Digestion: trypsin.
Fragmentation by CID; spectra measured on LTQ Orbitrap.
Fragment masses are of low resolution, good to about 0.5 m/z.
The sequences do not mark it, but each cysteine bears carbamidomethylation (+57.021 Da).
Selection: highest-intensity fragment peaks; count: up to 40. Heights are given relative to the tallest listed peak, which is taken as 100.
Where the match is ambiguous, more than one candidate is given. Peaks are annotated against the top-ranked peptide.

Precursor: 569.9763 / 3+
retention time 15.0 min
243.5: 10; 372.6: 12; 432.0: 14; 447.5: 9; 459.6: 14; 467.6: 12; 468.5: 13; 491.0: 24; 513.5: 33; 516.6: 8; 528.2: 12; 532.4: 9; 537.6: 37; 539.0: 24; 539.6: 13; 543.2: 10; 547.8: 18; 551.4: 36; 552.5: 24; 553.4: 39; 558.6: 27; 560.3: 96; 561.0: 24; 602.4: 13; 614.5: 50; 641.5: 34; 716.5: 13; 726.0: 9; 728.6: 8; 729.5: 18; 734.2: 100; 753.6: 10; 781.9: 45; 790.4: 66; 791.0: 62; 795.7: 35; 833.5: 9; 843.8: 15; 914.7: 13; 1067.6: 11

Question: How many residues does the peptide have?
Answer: Number of residues: 15.

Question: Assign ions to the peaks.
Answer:
* 513.5 = y4
* 614.5 = y5
* 729.5 = y6
* 843.8 = y7
* 641.5 = y11^2+
* 734.2 = y13^2+
* 790.4 = y14^2+
* 728.6 = b7
* 547.8 = b10^2+
* 432.0 = b12^3+
* 532.4 = y9-18^2+
* 539.0 = b10-18^2+

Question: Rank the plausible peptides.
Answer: KIGQTVTHNDTPQIR 99%

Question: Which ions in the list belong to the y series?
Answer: y4, y5, y6, y7, y11, y13 and y14.